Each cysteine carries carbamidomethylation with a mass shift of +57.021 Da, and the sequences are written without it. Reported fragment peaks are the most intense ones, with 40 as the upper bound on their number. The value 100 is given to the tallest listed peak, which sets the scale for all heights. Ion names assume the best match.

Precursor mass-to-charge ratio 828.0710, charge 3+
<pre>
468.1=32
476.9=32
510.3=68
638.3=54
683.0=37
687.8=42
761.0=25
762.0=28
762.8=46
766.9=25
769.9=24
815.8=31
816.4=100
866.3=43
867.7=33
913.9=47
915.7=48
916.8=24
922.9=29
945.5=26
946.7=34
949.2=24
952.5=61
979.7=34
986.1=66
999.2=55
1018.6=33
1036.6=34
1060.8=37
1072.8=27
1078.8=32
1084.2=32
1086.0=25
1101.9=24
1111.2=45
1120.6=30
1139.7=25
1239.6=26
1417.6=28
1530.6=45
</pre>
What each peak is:
- 510.3: y4
- 638.3: y5 +Q
- 952.5: y8 +NSL
- 476.9: y8^2
- 683.0: y12^2
- 979.7: y18^2
- 1036.6: y20^2 +GG
- 1417.6: b15
- 1530.6: b16 +I
- 1060.8: b21^2
- 1111.2: b22^2 +T
- 1101.9: b22-H2O^2
- 866.3: y16^2 or b18^2
Matches:
#1 ALLLGGNLAT(ph)GGPSDINSLQM(ox)TSR 85%
Mods: phosphorylation on T10 and oxidation on M21 | Bonds covered: 9 of 23 | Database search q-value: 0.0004 | Order taken from the database: A1-L4, N7-G12, P13-D15, N17-L19, S23-R24

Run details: Cleaved with trypsin. The instrument in this experiment was LTQ Orbitrap. MS2 resolution: low (0.5 m/z tolerance).